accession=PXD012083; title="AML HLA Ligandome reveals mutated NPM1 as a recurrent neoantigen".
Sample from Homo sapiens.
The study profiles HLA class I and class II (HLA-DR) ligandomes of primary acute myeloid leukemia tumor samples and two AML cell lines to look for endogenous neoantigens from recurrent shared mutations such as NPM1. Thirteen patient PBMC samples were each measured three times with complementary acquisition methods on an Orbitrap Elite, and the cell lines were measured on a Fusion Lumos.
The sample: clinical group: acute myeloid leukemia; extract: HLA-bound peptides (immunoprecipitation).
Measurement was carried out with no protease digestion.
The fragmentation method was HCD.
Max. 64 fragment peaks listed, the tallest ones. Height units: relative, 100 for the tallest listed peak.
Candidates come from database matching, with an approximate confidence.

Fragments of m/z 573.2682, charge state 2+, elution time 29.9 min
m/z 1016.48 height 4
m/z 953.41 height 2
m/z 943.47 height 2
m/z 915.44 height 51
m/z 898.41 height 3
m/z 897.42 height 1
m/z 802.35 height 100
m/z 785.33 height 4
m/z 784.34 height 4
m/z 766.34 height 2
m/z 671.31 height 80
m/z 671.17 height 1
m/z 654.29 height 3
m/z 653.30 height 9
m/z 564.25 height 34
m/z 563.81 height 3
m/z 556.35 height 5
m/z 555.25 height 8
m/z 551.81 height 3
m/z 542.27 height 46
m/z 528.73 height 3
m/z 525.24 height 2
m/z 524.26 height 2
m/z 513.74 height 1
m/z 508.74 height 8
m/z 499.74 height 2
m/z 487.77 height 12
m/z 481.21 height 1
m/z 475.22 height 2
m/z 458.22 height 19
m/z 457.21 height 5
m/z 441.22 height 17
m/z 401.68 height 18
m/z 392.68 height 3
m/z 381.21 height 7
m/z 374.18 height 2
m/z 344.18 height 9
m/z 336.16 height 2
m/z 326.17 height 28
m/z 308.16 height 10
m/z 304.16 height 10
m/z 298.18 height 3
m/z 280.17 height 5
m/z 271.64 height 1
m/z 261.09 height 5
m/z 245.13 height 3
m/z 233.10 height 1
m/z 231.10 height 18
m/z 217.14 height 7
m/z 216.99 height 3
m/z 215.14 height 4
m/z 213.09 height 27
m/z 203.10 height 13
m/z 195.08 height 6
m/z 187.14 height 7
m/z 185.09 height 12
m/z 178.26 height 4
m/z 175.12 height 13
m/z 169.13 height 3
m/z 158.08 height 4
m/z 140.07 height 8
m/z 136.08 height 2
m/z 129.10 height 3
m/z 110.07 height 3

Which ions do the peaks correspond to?
175.12 y1+, 304.16 y2+, 441.22 y3+, 542.27 y4+, 271.64 y4++, 671.31 y5+, 336.16 y5++, 802.35 y6+, 401.68 y6++, 915.44 y7+, 458.22 y7++, 1016.48 y8+, 508.74 y8++, 231.10 b2+, 344.18 b3+, 475.22 b4+, 524.26 y4-H2O+, 525.24 y4-NH3+, 653.30 y5-H2O+, 784.34 y6-H2O+, 785.33 y6-NH3+, 392.68 y6-H2O++, 897.42 y7-H2O+, 898.41 y7-NH3+, 499.74 y8-H2O++, 213.09 b2-H2O+, 326.17 b3-H2O+, 457.21 b4-H2O+, 953.41 b8-H2O+, 203.10 a2+, 187.14 internal TL-CO, 215.14 internal TL, 217.14 internal LM-CO, 233.10 internal ME-CO, 245.13 internal LM, 261.09 internal ME, 374.18 internal LME, 110.07 Imm-H

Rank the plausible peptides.
ETLMETHER
Probability: 99%

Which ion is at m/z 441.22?
m/z 441.22 corresponds to y3+, i.e. the last 3 residues (HER), charge 1+.

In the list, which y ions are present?
y1, y2, y3, y4, y5, y6, y7 and y8.